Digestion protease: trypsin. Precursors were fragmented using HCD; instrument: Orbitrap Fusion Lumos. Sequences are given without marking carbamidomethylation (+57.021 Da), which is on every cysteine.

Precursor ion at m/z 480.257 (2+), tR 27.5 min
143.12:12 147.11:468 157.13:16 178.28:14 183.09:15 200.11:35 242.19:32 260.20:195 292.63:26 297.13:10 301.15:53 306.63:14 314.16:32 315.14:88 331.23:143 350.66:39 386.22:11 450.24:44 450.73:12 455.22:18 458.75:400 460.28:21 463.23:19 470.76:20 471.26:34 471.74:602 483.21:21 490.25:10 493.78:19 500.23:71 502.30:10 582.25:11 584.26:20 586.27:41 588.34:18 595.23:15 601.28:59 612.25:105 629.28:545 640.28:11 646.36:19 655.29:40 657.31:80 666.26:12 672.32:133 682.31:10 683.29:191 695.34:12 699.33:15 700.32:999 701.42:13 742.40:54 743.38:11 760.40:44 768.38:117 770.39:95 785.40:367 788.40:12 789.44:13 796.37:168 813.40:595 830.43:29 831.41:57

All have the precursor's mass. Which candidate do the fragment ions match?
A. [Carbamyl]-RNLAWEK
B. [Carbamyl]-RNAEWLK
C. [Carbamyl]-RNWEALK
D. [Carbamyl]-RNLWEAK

The answer is C, [Carbamyl]-RNWEALK.

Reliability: 0.90
Fragment annotation: 147.11 (y1); 200.11 (b1); 242.19 (y2-18); 260.20 (y2); 297.13 (b2-17); 306.63 (b4-17^2+); 314.16 (b2); 315.14 (b4^2+); 331.23 (y3); 350.66 (b5^2+); 460.28 (y4); 471.26 (prec-18^2+); 471.74 (prec-17^2+); 483.21 (b3-17); 500.23 (b3); 601.28 (a4); 612.25 (b4-17); 629.28 (b4); 646.36 (y5); 672.32 (a5); 682.31 (b5-18); 683.29 (b5-17); 700.32 (b5); 743.38 (y6-17); 760.40 (y6); 785.40 (a6); 796.37 (b6-17); 813.40 (b6)